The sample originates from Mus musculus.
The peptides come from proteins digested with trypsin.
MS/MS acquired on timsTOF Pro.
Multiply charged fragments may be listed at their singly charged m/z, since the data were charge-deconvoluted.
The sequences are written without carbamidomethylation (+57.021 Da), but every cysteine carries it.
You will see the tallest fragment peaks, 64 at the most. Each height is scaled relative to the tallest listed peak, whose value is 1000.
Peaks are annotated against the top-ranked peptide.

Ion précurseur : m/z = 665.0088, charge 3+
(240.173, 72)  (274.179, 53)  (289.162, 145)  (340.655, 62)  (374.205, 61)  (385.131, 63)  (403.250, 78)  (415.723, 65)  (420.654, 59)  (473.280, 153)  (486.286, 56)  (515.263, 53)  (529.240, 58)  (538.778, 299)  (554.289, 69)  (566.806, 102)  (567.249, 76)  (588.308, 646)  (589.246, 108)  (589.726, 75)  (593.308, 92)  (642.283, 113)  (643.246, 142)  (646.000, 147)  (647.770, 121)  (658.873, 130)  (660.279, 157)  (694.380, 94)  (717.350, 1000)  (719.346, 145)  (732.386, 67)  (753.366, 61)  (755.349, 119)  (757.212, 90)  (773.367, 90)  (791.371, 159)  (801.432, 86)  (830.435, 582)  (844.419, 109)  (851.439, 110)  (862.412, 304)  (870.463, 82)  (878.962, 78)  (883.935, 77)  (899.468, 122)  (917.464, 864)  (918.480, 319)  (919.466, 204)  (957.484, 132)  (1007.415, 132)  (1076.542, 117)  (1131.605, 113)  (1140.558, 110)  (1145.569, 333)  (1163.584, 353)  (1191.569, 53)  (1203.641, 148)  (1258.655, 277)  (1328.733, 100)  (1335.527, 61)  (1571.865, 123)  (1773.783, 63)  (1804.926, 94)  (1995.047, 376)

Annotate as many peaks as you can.
y2 +NR at 289.162; y4 +AL at 473.280; y5 +D at 588.308; y6 +E at 717.350; y7 +L at 830.435; y7²⁺ at 415.723; y8 +S at 917.464; y9 +K[hydroxyisobutyryl] at 1131.605; y16 at 1804.926; b8 at 791.371; b9 +A at 862.412; b10 +K[hydroxyisobutyryl] at 1076.542; b10²⁺ at 538.778; b11 +S at 1163.584; y8-H2O at 899.468; y10-NH3²⁺ at 593.308; b6-H2O at 589.246; b7-H2O at 660.279; b8-H2O at 773.367; b11-H2O at 1145.569; b12-H2O at 1258.655

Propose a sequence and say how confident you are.
STSETTALAK[hydroxyisobutyryl]SLEDALNR
P(correct): 90%
Lower-ranked matches: none found

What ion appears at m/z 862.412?
You are looking at b9 at m/z 862.412, which corresponds to the first 9 residues (STSETTALA), charge 1+.

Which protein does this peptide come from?
Isoform 3 of MICOS complex subunit Mic60 (Immt, Q8CAQ8-3), residues 169 to 186 (not unique: other genes encoding it, 2).

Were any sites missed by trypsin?
Missed cleavages: none.